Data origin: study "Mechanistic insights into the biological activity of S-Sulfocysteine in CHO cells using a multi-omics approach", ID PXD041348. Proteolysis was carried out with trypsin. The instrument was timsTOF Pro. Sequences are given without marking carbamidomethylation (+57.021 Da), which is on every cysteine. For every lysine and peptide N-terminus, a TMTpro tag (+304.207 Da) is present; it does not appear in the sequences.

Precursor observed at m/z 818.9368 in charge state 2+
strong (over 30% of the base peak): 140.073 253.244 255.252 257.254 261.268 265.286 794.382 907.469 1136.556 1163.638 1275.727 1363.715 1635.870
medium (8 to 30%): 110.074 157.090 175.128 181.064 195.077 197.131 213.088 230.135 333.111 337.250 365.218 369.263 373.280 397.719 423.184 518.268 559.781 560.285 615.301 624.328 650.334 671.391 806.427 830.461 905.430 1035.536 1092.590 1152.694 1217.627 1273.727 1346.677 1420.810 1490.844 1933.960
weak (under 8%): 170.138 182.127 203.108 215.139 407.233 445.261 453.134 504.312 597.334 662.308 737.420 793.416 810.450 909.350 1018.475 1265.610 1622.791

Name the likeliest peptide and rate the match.
TEDSGLQTQVIAA
Match confidence: high, 98%

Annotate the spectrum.
b3 = 650.334, b5 = 794.382, b6 = 907.469, b7 = 1035.536, b8 = 1136.556, b10 = 1363.715, b10-NH3 = 1346.677

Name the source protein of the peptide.
Talin 1 (Tln1, A0A8C2QN44), residues 693 to 705; the same sequence is also encoded elsewhere (other genes: 1).

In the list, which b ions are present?
b3, b5, b6, b7, b8 and b10.

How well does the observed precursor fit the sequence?
Referenced to the computed m/z of 818.9393, the error is -3.0 ppm.

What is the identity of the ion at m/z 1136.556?
m/z 1136.556 is identified as b8, representing the first 8 residues (TEDSGLQT), charge 1+.